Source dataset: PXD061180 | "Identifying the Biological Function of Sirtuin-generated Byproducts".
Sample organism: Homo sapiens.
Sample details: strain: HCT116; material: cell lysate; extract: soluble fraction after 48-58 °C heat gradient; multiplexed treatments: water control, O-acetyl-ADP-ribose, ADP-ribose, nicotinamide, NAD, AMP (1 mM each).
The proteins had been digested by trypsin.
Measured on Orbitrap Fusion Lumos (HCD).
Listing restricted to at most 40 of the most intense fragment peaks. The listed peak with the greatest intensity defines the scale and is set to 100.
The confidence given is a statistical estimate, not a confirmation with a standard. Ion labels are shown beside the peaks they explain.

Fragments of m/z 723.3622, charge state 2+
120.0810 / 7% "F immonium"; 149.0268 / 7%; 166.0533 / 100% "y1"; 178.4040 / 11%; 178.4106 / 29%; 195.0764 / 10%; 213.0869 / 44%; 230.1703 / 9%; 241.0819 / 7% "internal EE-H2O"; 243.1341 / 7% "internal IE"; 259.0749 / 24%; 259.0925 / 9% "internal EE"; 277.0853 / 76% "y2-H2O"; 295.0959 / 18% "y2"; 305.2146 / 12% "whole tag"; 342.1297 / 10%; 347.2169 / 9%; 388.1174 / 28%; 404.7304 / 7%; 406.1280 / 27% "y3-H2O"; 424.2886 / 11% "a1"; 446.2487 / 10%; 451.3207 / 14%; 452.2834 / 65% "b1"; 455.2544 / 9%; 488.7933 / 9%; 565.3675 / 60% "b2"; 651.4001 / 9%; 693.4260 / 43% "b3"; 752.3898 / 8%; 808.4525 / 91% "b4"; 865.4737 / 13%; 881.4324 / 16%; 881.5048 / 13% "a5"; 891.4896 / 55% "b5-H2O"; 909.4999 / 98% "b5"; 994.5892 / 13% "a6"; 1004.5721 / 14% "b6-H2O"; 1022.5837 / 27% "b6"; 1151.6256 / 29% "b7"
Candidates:
- (tmtpro)-FLQDTIEEM(ox) | 99%
PTMs: a TMTpro tag on the N-terminus and oxidation on M9 | Molecular formula: C57[13C]7H101N11[15N]2O22S | Matched intensity: 74% | Bonds covered: 8 of 8 | Source protein: Mitochondrial proton/calcium exchanger protein (LETM1, O95202) | Taxon: Homo sapiens | Measured neutral mass: 1444.710 Da | Residues the ladder does not order: none